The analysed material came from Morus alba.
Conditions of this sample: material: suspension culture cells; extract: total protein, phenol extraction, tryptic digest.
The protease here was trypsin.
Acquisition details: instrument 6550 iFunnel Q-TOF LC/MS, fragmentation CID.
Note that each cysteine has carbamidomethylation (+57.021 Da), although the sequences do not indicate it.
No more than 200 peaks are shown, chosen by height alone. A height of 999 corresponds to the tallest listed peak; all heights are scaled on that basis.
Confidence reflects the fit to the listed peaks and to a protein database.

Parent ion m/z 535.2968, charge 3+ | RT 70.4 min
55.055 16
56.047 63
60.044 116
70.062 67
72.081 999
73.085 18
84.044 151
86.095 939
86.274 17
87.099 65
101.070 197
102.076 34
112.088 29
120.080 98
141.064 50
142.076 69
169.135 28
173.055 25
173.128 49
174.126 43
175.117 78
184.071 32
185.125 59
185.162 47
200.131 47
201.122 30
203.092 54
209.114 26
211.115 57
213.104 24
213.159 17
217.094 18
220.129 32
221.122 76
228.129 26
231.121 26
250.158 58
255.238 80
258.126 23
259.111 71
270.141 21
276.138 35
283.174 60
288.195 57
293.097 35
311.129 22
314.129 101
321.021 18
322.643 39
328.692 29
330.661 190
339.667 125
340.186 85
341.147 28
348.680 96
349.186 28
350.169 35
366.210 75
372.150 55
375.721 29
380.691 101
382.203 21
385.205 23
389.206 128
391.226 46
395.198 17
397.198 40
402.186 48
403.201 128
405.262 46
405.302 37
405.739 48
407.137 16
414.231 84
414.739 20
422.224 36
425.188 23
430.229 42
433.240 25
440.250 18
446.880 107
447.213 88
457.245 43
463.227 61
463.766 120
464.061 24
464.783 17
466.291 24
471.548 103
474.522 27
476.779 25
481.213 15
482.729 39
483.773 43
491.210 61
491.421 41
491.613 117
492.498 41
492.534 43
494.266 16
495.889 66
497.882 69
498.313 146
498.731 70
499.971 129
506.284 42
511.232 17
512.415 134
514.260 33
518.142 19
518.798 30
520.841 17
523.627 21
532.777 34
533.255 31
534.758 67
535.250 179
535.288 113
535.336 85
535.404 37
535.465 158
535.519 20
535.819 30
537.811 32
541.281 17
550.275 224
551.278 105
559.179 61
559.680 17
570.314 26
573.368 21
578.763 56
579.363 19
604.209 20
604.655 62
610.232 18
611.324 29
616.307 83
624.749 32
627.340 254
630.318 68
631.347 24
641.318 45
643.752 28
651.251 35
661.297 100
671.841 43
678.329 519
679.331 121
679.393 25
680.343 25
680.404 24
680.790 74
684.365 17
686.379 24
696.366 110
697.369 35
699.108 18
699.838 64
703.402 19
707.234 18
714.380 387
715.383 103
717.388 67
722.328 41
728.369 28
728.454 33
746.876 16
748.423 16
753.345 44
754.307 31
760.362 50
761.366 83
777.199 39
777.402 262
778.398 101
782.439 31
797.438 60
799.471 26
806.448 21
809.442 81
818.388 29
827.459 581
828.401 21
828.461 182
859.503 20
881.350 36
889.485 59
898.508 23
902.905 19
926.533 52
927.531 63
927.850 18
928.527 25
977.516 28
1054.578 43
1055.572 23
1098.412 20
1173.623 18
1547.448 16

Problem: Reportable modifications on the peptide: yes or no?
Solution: None to report.

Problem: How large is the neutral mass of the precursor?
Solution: Neutral mass: 1602.869 Da; formula: (m/z − 1.00728) × 3.

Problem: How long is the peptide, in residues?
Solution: Residue count: 13.

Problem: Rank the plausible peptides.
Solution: RLDLESLVQFNNR
Assignment confidence: probable

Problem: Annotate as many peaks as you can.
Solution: 60.044 imm(S), 72.081 imm(V), 73.085 imm(V) M+1, 84.044 imm(E-H2O), 86.095 imm(L/I), 87.099 imm(L/I) M+1, 101.070 imm(Q), 112.088 imm(R-NH3), 120.080 imm(F), 173.128 internal SL-CO, 175.117 y1, 185.162 internal LV-CO, 201.122 internal SL, 213.159 internal LV, 339.667 y5^2, 348.680 b6-H2O^2, 380.691 y6-NH3^2, 389.206 y6^2, 403.201 y3, 414.231 b7^2, 463.766 b8^2, 498.313 b4, 518.798 b9-H2O^2, 533.255 y4-NH3, 535.288 parent^3, 550.275 y4, 551.278 y4 M+1, 627.340 b5, 661.297 y5-NH3, 678.329 y5, 679.331 y5 M+1, 686.379 a6, 696.366 b6-H2O, 697.369 b6-H2O M+1, 714.380 b6, 715.383 b6 M+1, 760.362 y6-NH3, 777.402 y6, 809.442 b7-H2O, 827.459 b7, 828.461 b7 M+1, 926.533 b8, 977.516 y8, 1054.578 b9

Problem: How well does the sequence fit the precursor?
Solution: Since the calculated m/z is 535.2899, the error works out to +12.9 ppm.